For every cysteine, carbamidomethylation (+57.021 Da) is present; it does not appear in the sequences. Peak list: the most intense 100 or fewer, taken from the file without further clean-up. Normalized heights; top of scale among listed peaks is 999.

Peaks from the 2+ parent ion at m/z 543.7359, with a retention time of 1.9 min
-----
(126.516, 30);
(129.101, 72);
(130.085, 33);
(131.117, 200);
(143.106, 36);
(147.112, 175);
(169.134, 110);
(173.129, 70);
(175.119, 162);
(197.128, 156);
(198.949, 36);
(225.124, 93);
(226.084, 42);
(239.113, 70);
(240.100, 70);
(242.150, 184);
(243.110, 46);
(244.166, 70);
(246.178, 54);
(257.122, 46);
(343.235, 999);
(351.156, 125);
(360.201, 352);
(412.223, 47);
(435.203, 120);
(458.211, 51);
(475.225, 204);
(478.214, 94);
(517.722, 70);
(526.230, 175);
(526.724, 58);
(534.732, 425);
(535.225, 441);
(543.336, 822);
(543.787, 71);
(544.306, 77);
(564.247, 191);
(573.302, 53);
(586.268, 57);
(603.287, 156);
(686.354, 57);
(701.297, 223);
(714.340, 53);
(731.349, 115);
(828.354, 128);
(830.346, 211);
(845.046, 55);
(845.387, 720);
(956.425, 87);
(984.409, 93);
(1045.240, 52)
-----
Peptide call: QQEHEMER
How sure: 99%
Mods: none
Molecular formula: C42H67N15O17S
Theoretical neutral mass: 1085.4560 Da
Error: +1.1 ppm
Backbone bonds with an ion: 5 of 7
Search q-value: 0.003
Taxon: Mus musculus
Precursor neutral mass: 1085.457 Da
Order not shown by the fragments: M6-E7
Peak annotations: 175.119 -> y1, 435.203 -> y3, 564.247 -> y4, 701.297 -> y5, 351.156 -> y5++, 830.346 -> y6, 257.122 -> b2, 239.113 -> b2-H2O, 240.100 -> b2-NH3, 534.732 -> precursor-H2O++, 535.225 -> precursor-NH3++

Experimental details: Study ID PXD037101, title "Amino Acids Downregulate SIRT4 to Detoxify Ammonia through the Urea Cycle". The sample material stems from Mus musculus. Sample details: material: liver; extract: carbamyl-lysine peptide immunoenrichment. The digest was prepared with trypsin. The spectra come from Orbitrap Fusion Lumos, and fragmentation was by HCD.